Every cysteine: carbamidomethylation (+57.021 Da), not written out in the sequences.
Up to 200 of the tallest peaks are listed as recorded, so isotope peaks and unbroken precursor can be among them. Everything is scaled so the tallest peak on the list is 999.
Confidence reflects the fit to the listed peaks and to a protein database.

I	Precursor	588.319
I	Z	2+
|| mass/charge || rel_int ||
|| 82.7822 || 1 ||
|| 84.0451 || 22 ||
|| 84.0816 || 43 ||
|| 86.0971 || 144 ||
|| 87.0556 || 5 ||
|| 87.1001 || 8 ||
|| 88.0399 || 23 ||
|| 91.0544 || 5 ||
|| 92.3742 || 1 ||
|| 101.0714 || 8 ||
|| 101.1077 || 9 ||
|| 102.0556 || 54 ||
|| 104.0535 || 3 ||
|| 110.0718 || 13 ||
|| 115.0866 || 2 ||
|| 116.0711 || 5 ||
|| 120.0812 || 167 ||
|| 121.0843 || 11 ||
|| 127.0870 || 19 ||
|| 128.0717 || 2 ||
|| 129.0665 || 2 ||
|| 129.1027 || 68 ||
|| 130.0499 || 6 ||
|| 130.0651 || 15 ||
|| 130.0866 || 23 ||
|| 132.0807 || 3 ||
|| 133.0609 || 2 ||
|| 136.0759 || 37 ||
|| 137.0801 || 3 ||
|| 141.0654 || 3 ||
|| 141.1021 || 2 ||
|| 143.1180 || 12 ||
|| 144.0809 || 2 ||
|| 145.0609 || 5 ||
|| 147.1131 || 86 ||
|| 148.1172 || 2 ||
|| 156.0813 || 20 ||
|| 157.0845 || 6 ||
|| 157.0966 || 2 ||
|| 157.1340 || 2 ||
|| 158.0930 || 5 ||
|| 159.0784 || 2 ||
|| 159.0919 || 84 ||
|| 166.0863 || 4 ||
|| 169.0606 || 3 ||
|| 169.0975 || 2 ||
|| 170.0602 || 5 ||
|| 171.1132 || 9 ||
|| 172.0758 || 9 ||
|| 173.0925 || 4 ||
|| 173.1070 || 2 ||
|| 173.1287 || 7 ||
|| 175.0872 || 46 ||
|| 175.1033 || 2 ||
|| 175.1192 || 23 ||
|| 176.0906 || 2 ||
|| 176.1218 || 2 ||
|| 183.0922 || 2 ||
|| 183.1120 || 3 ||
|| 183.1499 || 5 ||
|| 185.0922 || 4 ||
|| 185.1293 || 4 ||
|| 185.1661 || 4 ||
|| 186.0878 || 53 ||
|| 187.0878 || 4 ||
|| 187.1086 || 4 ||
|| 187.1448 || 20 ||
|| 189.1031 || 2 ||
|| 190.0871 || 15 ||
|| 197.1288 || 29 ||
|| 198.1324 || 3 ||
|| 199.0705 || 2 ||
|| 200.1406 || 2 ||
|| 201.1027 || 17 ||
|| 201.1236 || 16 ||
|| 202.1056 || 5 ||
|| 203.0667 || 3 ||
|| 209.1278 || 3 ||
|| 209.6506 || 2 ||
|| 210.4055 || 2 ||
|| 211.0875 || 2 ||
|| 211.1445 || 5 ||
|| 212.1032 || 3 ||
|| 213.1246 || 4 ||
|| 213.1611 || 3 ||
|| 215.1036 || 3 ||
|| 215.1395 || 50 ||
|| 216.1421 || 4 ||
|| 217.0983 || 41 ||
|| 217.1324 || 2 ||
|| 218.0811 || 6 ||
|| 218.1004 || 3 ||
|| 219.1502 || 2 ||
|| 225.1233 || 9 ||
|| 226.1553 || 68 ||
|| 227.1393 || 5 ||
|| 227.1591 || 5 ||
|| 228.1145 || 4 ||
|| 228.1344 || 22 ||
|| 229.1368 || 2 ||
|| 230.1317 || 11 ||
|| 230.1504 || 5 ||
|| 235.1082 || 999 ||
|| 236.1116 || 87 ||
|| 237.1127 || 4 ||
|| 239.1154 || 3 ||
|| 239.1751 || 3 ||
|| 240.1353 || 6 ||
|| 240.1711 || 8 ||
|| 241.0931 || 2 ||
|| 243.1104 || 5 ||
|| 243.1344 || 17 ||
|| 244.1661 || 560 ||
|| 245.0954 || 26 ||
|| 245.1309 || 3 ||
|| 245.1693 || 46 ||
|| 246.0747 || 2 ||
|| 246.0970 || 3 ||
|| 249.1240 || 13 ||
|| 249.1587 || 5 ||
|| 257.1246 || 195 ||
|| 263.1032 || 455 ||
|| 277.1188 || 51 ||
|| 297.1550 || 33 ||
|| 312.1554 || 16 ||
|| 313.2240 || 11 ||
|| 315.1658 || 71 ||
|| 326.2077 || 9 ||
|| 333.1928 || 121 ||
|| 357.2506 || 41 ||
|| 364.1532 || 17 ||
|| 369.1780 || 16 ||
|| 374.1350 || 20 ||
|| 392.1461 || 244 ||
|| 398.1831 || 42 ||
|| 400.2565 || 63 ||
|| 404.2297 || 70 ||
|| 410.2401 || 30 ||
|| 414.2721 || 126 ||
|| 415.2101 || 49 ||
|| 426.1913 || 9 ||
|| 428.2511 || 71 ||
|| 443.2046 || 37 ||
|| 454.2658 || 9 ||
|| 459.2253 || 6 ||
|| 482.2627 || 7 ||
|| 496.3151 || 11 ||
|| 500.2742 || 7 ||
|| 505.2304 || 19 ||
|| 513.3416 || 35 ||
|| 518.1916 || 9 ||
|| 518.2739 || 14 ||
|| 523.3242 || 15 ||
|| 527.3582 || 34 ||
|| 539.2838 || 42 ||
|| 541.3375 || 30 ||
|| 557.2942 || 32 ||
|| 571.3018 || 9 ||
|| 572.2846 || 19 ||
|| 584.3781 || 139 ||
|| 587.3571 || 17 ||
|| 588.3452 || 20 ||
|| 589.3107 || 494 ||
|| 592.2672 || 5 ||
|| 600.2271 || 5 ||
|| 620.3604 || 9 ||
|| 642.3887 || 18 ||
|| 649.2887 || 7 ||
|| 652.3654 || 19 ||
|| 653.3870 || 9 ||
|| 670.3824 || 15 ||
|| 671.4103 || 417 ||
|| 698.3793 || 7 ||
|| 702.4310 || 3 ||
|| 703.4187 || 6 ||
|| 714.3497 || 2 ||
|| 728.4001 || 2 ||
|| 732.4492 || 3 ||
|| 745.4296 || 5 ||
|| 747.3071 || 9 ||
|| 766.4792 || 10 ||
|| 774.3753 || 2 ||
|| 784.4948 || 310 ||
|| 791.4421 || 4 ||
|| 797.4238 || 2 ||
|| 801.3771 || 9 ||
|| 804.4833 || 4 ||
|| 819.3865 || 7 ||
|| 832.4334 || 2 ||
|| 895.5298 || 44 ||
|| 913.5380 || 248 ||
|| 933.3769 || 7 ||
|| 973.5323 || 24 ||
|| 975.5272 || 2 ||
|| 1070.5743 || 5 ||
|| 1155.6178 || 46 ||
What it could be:
1) DFELSGIGLPK (99%)
Formula: C54H86N12O17
Monoisotopic mass: 1174.6234 Da
Bonds covered: 9 of 10
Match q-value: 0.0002
Residues whose order the peaks leave open: D1-F2
Annotation: 84.05 is Imm-E-H2O, 84.08 is Imm-K-NH3, 86.10 is Imm-L/I, 87.10 is Imm-L/I iso1, 88.04 is a1, 101.11 is Imm-K, 102.06 is Imm-E, 120.08 is Imm-F, 121.08 is Imm-F iso1, 129.10 is y1-H2O, 130.09 is y1-NH3, 143.12 is GI-CO internal, 145.06 is SG internal, 147.11 is y1, 148.12 is y1 iso1, 171.11 is GI internal, 173.13 is LS-CO internal, 183.11 is LS-H2O internal, 183.15 is LP-CO internal, 201.12 is LS internal, 211.14 is LP internal, 215.14 is EL-CO internal, 216.14 is EL-CO internal iso1, 225.12 is EL-H2O internal, 226.16 is y2-H2O, 227.14 is y2-NH3, 227.16 is y2-H2O iso1, 228.13 is GIG internal, 229.14 is GIG internal iso1, 235.11 is a2, 236.11 is a2 iso1, 237.11 is a2 iso2, 243.13 is EL internal, 244.17 is y2, 245.10 is b2-H2O, 245.17 is y2 iso1, 249.12 is FE-CO internal, 263.10 is b2, 277.12 is FE internal, 315.17 is SGIG internal, 357.25 is y3, 364.15 is a3, 374.14 is b3-H2O, 392.15 is b3, 414.27 is y4, 505.23 is b4, 527.36 is y5, 584.38 is y6, 592.27 is b5, 649.29 is b6, 671.41 is y7, 766.48 is y8-H2O, 784.49 is y8, 801.38 is b8-H2O, 819.39 is b8, 895.53 is y9-H2O, 913.54 is y9

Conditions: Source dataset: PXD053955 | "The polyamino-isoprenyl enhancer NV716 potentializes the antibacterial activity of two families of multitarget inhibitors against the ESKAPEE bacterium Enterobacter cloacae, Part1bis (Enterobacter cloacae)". The sample material stems from Enterobacter cloacae. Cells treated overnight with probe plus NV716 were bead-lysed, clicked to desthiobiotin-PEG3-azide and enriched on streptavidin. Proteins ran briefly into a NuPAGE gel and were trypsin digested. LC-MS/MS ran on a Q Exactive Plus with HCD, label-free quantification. Protease: trypsin. Mass spectrometer used: Q Exactive Plus. Fragment peaks have been charge-reduced to 1+ wherever their charge could be determined.